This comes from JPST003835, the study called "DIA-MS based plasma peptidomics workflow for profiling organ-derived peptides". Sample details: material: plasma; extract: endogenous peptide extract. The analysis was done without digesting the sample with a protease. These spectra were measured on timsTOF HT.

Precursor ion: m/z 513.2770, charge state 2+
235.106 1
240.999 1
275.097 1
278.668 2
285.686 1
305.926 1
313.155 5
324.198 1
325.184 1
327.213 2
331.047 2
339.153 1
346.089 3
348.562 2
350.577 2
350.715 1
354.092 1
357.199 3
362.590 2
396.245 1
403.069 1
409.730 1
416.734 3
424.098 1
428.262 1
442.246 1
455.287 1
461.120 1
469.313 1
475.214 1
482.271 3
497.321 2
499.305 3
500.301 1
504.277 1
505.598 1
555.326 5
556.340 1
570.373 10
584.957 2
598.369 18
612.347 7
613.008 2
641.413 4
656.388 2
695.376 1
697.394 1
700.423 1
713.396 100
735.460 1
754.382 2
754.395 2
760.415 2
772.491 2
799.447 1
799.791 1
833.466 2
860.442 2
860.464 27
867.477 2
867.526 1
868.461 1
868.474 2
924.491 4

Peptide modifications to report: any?
Modifications to report: none.

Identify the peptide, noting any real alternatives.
{"TGIRAVDFF": 0.99}

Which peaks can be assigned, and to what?
313.155: y2+ | 327.213: internal-GIR | 357.199: b7++ | 428.262: b4+ | 482.271: b5-NH3+ | 499.305: b5+ | 504.277: prec-H2O++ | 570.373: a6+ | 598.369: b6+ | 695.376: b7-H2O+ | 713.396: b7+ | 754.382: y6+ | 860.464: b8+ | 867.477: y7+ | 924.491: y8+